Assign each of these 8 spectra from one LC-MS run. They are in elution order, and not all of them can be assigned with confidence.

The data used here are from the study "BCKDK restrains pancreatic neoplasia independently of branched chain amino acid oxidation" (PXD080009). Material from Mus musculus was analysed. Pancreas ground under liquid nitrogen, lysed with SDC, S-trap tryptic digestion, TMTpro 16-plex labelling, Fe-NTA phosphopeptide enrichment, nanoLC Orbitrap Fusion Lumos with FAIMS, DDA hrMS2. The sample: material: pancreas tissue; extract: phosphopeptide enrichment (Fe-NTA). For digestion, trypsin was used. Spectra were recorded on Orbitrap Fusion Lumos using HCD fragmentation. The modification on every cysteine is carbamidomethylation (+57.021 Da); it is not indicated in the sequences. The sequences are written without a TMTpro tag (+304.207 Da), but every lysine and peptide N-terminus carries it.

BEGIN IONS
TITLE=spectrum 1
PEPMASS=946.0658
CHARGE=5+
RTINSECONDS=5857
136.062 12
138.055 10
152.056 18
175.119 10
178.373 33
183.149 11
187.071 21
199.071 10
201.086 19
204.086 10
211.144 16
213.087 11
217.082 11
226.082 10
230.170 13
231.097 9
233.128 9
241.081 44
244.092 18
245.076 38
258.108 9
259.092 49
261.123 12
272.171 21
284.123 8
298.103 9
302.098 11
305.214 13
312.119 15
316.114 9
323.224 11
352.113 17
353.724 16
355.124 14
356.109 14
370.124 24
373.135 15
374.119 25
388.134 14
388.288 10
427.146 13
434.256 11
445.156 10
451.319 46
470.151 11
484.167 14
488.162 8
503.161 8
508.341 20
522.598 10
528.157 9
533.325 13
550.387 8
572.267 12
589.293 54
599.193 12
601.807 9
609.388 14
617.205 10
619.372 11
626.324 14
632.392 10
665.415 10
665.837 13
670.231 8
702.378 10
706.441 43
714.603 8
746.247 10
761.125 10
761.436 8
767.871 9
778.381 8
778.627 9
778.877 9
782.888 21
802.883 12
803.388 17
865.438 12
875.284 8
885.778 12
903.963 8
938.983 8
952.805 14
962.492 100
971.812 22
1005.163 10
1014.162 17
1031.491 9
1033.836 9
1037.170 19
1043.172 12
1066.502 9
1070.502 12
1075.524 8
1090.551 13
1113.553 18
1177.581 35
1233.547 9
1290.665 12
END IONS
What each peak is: 175.119 is y1 | 589.293 is y5 | 702.378 is y6 | 865.438 is y7 | 962.492 is y8 | 1090.551 is y9 | 1177.581 is y10 | 1290.665 is y11 | 572.267 is y5-NH3 | 601.807 is b8-H3PO4 2+ | 665.837 is b10-H3PO4 2+ | 782.888 is b12-H3PO4 2+ | 938.983 is b15-H3PO4 2+ | 305.214 is whole tag
Peptide call: AQQS(+79.97)TERDGAPHLQAPPRPSEDAEGQSPLLSQPYIPSTER selected as M+1
Posterior probability: 80%
Other candidates: AQQST(+79.97)ERDGAPHLQAPPRPSEDAEGQSPLLSQPYIPSTER selected as M+1, 10%
The fragments leave the site open.

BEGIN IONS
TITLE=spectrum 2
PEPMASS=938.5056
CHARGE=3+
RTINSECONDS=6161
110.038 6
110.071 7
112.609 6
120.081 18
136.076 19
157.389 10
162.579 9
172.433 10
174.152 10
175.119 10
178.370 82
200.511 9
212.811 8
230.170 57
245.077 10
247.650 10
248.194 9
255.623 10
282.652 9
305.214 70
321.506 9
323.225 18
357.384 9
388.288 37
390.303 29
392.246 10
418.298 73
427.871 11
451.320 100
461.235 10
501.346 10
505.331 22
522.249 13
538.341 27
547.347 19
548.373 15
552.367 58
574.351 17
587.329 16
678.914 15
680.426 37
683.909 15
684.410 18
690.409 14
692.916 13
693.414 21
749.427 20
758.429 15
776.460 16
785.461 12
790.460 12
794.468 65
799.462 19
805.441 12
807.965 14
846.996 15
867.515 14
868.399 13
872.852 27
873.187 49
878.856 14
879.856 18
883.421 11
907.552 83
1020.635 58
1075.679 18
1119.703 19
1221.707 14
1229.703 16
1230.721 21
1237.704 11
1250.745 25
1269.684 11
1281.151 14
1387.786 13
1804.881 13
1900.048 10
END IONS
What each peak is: 451.320 is y1 | 552.367 is y2 | 680.426 is y3 | 794.468 is y4 | 907.552 is y5 | 1020.635 is y6 | 1119.703 is y7 | 1250.745 is y8 | 418.298 is b1 | 505.331 is b2 | 776.460 is y4-H2O | 574.351 is b3-H3PO4 | 587.329 is b5-H3PO4 2+ | 390.303 is a1 | 522.249 is internal PGHMV | 110.071 is immonium H | 305.214 is whole tag
Peptide call: ISS(+79.97)KS(+79.97)PGHMVILNQTK selected as M+1
Posterior probability: 95%
Other candidates: n/a
Monoisotopic mass: 2811.4941 Da
Matched intensity: 42%
Bonds covered: 10 of 15
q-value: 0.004
Residues the ladder does not order: S3-H8

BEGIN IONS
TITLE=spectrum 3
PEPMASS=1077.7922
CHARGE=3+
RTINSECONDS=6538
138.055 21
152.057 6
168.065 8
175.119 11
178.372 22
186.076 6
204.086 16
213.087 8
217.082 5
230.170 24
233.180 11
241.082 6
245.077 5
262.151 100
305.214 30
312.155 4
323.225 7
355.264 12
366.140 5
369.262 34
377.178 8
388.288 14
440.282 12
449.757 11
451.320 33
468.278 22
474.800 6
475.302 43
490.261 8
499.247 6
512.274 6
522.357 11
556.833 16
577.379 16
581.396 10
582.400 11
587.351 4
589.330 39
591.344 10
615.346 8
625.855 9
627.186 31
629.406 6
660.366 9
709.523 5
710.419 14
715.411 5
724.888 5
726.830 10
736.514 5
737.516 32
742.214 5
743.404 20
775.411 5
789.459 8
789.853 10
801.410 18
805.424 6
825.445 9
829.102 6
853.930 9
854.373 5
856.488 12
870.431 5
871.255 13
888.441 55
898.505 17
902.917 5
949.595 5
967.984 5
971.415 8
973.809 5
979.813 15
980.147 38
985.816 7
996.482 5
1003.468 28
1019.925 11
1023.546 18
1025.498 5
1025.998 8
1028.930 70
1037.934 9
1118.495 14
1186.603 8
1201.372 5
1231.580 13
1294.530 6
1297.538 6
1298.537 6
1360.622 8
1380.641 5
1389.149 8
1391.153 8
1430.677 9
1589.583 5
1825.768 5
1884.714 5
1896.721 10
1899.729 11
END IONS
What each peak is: 175.119 is y1 | 262.151 is y2 | 377.178 is y3 | 490.261 is y4 | 589.330 is y5 | 801.410 is y7 | 888.441 is y8 | 1003.468 is y9 | 1118.495 is y10 | 1231.580 is y11 | 1360.622 is y12 | 737.516 is b1 | 369.262 is b1 2+ | 949.595 is b3 | 475.302 is b3 2+ | 556.833 is b4 2+ | 870.431 is y8-H2O | 591.344 is b5-H3PO4 2+ | 709.523 is a1 | 312.155 is internal PDV | 305.214 is whole tag
Peptide call: KPDYS(+79.97)S(+79.97)S(+79.97)EEELDDSPDVLDSR
Posterior probability: 98%
Other candidates: n/a
Monoisotopic mass: 3230.3480 Da
Matched intensity: 36%
Bonds covered: 14 of 20
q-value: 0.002
Residues the ladder does not order: P2-D3, S5-E9, P15-D16

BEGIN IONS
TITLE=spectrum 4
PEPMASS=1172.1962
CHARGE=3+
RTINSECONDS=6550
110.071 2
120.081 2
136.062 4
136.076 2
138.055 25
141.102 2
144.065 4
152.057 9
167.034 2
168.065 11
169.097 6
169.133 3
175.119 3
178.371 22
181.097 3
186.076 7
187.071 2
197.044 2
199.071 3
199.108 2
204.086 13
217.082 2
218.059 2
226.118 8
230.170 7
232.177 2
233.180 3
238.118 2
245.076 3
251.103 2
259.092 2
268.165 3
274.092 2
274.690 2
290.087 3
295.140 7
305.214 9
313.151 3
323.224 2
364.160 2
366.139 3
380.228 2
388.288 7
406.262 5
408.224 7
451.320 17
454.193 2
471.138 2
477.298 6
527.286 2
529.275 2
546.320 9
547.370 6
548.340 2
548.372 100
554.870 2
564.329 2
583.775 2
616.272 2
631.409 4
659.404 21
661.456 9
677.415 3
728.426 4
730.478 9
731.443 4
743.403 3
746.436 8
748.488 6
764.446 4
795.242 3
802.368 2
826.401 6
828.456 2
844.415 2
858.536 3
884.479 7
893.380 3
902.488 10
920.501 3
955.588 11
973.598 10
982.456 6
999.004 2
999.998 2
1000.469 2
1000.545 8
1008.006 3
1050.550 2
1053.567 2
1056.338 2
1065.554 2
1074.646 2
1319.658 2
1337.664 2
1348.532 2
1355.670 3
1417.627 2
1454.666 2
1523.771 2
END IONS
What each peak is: 451.320 is y1 | 548.372 is y2 | 274.690 is y2 2+ | 661.456 is y3 | 828.456 is y4 | 1053.567 is y6 | 527.286 is y6 2+ | 406.262 is b1 | 477.298 is b2 | 564.329 is b3 | 677.415 is b4 | 764.446 is b5 | 730.478 is y4-H3PO4 | 858.536 is y5-H3PO4 | 955.588 is y6-H3PO4 | 1523.771 is y11-H3PO4 | 546.320 is b3-H2O | 659.404 is b4-H2O | 746.436 is b5-H2O | 920.501 is b7-H3PO4 | 1000.469 is b7-H2O | 141.102 is internal PA-CO | 169.097 is internal PA | 181.097 is internal TP-H2O | 187.071 is internal EG | 199.108 is internal TP | 218.059 is internal GC | 226.118 is internal PQ | 251.103 is internal SY | 268.165 is internal PAV | 136.076 is immonium Y | 305.214 is whole tag
Peptide call: TASISSS(+79.97)PS(+79.97)EGTPAVGSYGCTPQS(+79.97)LPK
Posterior probability: 15%
Other candidates: TASISSS(+79.97)PS(+79.97)EGTPAVGS(+79.97)YGCTPQSLPK, 10%; TASISSS(+79.97)PS(+79.97)EGT(+79.97)PAVGSYGCTPQSLPK, 10%; TASISS(+79.97)SPS(+79.97)EGTPAVGSYGCTPQS(+79.97)LPK, 10%
The fragments leave the site open.

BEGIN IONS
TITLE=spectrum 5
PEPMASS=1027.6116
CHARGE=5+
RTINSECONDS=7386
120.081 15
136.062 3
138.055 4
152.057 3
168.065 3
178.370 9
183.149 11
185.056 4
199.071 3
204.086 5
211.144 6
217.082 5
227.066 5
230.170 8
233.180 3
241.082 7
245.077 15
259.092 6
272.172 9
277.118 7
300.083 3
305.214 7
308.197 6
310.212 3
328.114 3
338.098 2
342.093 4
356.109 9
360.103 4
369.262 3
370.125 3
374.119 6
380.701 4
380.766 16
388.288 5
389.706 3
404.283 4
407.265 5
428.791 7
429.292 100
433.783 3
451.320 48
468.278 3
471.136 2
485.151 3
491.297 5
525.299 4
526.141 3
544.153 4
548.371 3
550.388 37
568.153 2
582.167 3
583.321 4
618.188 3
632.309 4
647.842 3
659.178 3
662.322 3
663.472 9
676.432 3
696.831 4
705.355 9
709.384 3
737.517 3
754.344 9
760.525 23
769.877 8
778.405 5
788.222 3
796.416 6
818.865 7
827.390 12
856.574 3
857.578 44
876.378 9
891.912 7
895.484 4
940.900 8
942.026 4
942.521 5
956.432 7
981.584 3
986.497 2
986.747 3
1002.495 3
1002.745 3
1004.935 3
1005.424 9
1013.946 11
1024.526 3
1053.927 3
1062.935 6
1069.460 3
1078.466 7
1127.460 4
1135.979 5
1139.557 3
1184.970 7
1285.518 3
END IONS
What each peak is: 451.320 is y1 | 550.388 is y2 | 663.472 is y3 | 760.525 is y4 | 380.766 is y4 2+ | 857.578 is y5 | 429.292 is y5 2+ | 737.517 is b1 | 369.262 is b1 2+ | 433.783 is b2 2+ | 981.584 is b3 | 491.297 is b3 2+ | 632.309 is b5 2+ | 696.831 is b6 2+ | 754.344 is b7 2+ | 818.865 is b8 2+ | 876.378 is b9 2+ | 940.900 is b10 2+ | 1005.424 is b11 2+ | 1062.935 is b12 2+ | 1127.460 is b13 2+ | 1184.970 is b14 2+ | 583.321 is b5-H3PO4 2+ | 647.842 is b6-H3PO4 2+ | 705.355 is b7-H3PO4 2+ | 769.877 is b8-H3PO4 2+ | 827.390 is b9-H3PO4 2+ | 891.912 is b10-H3PO4 2+ | 956.432 is b11-H3PO4 2+ | 1013.946 is b12-H3PO4 2+ | 1053.927 is b12-H2O 2+ | 1078.466 is b13-H3PO4 2+ | 1135.979 is b14-H3PO4 2+ | 183.149 is internal PI-CO | 211.144 is internal PI | 217.082 is internal ED-CO | 227.066 is internal ED-H2O | 241.082 is internal EE-H2O | 245.077 is internal ED | 259.092 is internal EE | 277.118 is internal EF | 308.197 is internal PPI | 310.212 is internal PIV | 342.093 is internal DED-H2O | 356.109 is internal EDE-H2O | 360.103 is internal DED | 374.119 is internal EDE | 407.265 is internal PPIV | 120.081 is immonium F | 305.214 is whole tag
Peptide call: KEDS(+79.97)DEDEDEEDEDDS(+79.97)DEDEDDEEEDEFEPPIVK selected as M+1
Posterior probability: 99%
Other candidates: n/a
Monoisotopic mass: 5132.0221 Da
Matched intensity: 75%
Bonds covered: 18 of 33
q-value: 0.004
Residues the ladder does not order: S4-D5, D15-E29

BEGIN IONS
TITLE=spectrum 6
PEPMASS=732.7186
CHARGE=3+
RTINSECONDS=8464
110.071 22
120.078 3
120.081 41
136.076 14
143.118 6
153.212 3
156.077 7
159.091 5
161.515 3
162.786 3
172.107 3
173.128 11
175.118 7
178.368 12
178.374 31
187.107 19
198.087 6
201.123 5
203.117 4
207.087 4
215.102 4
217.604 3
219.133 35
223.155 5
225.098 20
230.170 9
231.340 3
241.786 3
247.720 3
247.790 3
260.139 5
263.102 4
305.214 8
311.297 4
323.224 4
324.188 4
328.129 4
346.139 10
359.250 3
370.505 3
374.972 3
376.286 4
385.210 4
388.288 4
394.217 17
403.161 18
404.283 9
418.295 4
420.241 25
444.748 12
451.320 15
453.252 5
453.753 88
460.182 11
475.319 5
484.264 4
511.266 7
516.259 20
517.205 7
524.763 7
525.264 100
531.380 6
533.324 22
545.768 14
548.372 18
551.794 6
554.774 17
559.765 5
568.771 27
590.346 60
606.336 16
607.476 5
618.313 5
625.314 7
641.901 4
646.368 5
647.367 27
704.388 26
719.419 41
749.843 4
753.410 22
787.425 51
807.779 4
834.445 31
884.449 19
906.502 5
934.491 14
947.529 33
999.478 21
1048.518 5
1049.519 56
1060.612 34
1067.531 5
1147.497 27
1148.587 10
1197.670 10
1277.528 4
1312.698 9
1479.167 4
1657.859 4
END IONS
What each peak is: 175.118 is y1 | 606.336 is y6 | 719.419 is y7 | 834.445 is y8 | 947.529 is y9 | 1060.612 is y10 | 1197.670 is y11 | 1312.698 is y12 | 404.283 is b1 | 475.319 is b2 | 590.346 is b3 | 753.410 is b4 | 884.449 is b5 | 999.478 is b6 | 568.771 is b7 2+ | 625.314 is b8 2+ | 559.765 is b7-H2O 2+ | 376.286 is a1 | 385.210 is internal DIGV | 110.071 is immonium H | 120.081 is immonium F | 136.076 is immonium Y | 305.214 is whole tag
Peptide call: VADYMN(+0.98)HLIDIGVAGFR
Posterior probability: 99%
Other candidates: n/a
Monoisotopic mass: 2195.1370 Da
Matched intensity: 32%
Bonds covered: 12 of 16
Residues the ladder does not order: G12-F16

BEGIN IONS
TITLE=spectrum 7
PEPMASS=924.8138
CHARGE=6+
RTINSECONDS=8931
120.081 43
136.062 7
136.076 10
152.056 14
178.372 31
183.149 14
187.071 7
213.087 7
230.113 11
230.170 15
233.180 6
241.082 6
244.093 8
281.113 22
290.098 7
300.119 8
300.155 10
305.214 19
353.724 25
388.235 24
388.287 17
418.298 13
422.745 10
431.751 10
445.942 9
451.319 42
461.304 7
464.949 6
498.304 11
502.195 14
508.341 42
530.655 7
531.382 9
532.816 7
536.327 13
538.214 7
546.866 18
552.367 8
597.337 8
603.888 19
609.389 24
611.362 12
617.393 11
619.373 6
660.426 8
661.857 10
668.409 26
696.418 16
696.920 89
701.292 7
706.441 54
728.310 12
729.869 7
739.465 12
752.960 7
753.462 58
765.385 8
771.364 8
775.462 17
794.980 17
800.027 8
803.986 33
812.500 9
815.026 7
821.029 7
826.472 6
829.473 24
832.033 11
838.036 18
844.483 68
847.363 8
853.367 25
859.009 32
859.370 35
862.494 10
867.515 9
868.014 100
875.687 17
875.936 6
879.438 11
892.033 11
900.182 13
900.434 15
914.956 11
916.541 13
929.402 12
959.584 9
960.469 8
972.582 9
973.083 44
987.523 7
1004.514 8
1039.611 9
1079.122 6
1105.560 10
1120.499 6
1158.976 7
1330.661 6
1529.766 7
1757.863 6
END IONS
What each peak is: 451.319 is y1 | 508.341 is y2 | 609.389 is y3 | 706.441 is y4 | 353.724 is y4 2+ | 960.469 is y6 | 1120.499 is y7 | 418.298 is b1 | 531.382 is b2 | 660.426 is b3 | 546.866 is b4 2+ | 603.888 is b5 2+ | 668.409 is b6 2+ | 696.920 is b7 2+ | 753.462 is b8 2+ | 803.986 is b9 2+ | 868.014 is b10 2+ | 916.541 is b11 2+ | 973.083 is b12 2+ | 1079.122 is b14 2+ | 775.462 is y5-H3PO4 | 388.235 is y5-H3PO4 2+ | 862.494 is y6-H3PO4 | 431.751 is y6-H3PO4 2+ | 794.980 is b9-H2O 2+ | 859.009 is b10-H2O 2+ | 187.071 is internal EG | 213.087 is internal PD | 230.113 is internal TQ | 244.093 is internal NE | 290.098 is internal SSD | 300.119 is internal PDS | 300.155 is internal EGI | 502.195 is internal PMGTD | 617.393 is internal SPK | 829.473 is internal PDSPK | 120.081 is immonium F | 305.214 is whole tag
Peptide call: LLEKNEGITQPLPDSPKPMGTDQAIDALSSDFTCSS(+79.97)PTGK selected as M+1
Posterior probability: 98%
Other candidates: n/a
Monoisotopic mass: 5541.8406 Da
Matched intensity: 56%
Bonds covered: 19 of 39
Residues the ladder does not order: P13-D14, S15-T33, S35-S36

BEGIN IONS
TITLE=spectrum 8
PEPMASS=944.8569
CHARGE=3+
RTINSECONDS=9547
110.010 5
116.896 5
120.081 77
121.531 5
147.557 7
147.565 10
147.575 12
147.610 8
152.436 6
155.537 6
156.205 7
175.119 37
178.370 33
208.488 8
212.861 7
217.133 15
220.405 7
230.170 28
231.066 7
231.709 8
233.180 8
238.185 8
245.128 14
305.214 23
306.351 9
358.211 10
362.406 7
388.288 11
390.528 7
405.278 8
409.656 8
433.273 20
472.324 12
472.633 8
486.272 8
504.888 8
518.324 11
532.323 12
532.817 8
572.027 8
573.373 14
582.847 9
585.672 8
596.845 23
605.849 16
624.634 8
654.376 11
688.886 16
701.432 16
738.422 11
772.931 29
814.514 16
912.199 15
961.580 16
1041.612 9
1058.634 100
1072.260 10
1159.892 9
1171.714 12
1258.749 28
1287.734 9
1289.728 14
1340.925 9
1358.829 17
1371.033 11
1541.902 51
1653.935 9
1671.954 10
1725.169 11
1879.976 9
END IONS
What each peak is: 175.119 is y1 | 472.324 is y4 | 573.373 is y5 | 701.432 is y6 | 814.514 is y7 | 961.580 is y8 | 1058.634 is y9 | 1171.714 is y10 | 1258.749 is y11 | 1541.902 is y14 | 433.273 is b1 | 1041.612 is y9-NH3 | 532.323 is b4-H3PO4 2+ | 596.845 is b5-H3PO4 2+ | 1289.728 is b6-H3PO4 | 688.886 is b7-H3PO4 2+ | 738.422 is b8-H3PO4 2+ | 405.278 is a1 | 217.133 is internal PF-CO | 245.128 is internal PF | 358.211 is internal LPF | 486.272 is internal PFLQ | 120.081 is immonium F | 305.214 is whole tag
Peptide call: QKS(+79.97)EEPSVSLPFLQTALLR selected as M+1
Posterior probability: 95%
Other candidates: n/a
Monoisotopic mass: 2830.5491 Da
Matched intensity: 55%
Bonds covered: 11 of 18
Residues the ladder does not order: K2-E5, P6-V8, A16-L18